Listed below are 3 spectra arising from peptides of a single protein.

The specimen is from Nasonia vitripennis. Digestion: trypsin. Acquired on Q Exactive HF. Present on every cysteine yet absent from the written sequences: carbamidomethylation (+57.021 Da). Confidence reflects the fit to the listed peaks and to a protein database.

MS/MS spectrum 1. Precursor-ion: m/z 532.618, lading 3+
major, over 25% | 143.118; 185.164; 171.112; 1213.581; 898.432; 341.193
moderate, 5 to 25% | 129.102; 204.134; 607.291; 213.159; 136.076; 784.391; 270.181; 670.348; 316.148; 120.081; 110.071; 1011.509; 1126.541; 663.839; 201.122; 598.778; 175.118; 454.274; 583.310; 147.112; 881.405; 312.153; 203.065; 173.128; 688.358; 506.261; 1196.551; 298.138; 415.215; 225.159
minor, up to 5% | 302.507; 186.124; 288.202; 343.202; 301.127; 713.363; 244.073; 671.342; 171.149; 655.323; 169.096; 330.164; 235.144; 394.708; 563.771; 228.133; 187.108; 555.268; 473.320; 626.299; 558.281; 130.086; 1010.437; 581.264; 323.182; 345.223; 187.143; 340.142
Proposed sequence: AVVISDLNNSEIHGK
Probability correct: 0.99
Assignments: imm(H) 110.071 | y1-18 129.102 | y1-17 130.086 | a2 143.118 | y1 147.112 | b2 171.112 | int. IS-28 173.128 | int. VI-28 185.164 | y2-18 186.124 | y2-17 187.108 | int. IS 201.122 | int. SD 203.065 | y2 204.134 | int. VI 213.159 | int. LN 228.133 | b3 270.181 | int. ISD-18 298.138 | int. SEI-18 312.153 | int. ISD 316.148 | y3-18 323.182 | int. SEI 330.164 | y3 341.193 | int. VISD 415.215 | y4 454.274 | y9^2 506.261 | y10-17^2 555.268 | y10^2 563.771 | y5 583.310 | y11-17^2 598.778 | y11^2 607.291 | y12-17^2 655.323 | y12^2 663.839 | y6 670.348 | y13^2 713.363 | y7 784.391 | y8-17 881.405 | y8 898.432 | y9 1011.509 | y10 1126.541 | y11-17 1196.551 | y11 1213.581

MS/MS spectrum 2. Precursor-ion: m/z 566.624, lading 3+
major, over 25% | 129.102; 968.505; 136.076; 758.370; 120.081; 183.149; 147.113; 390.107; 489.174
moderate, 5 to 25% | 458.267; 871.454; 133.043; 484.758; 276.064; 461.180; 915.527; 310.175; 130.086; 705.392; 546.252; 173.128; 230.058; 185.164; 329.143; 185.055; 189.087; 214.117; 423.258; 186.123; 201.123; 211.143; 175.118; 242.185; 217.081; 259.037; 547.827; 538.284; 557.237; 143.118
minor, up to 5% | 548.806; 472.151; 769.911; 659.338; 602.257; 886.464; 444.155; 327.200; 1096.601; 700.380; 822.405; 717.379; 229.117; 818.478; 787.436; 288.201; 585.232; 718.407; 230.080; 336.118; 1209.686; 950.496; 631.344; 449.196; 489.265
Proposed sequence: CDNVLKPLGYDIYK
Probability correct: 0.99
Assignments: y1-18 129.102 | y1-17 130.086 | a1 133.043 | imm(Y) 136.076 | y1 147.113 | int. PL-28 183.149 | int. NV-28 186.123 | int. DI-28 201.123 | int. PL 211.143 | int. NV 214.117 | int. DI 229.117 | int. LK 242.185 | b2 276.064 | y2 310.175 | int. NVL 327.200 | int. DNV 329.143 | int. GYD 336.118 | b3 390.107 | y3 423.258 | a4 461.180 | b4-17 472.151 | y8^2 484.758 | b4 489.174 | y4 538.284 | int. PLGYD 546.252 | y9^2 548.806 | b5-17 585.232 | b5 602.257 | int. PLGYDI 659.338 | y6 758.370 | y7 871.454 | y8-18 950.496 | y8 968.505 | y9 1096.601 | y10 1209.686

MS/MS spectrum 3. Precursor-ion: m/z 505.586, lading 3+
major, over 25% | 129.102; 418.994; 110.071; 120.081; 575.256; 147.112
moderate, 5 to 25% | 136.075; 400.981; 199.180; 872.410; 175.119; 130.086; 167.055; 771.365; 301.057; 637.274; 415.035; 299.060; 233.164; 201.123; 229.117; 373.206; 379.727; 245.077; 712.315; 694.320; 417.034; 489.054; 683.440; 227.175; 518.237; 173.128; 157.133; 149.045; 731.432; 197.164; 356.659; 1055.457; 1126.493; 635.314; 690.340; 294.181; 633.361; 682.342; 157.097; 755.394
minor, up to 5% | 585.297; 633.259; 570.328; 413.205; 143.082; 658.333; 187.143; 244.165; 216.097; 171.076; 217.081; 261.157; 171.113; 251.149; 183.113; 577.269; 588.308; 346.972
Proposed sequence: KLFADDLHGPNCK
Probability correct: 0.99
Assignments: imm(H) 110.071 | imm(F) 120.081 | y1-18 129.102 | y1-17 130.086 | y1 147.112 | y6^2 356.659 | y7^2 413.205 | y4 518.237 | y5 575.256 | y11^2 637.274 | b6 690.340 | y6 712.315 | y9 1055.457 | y10 1126.493

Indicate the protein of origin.
Uncharacterized protein (A0A7M7H5T0).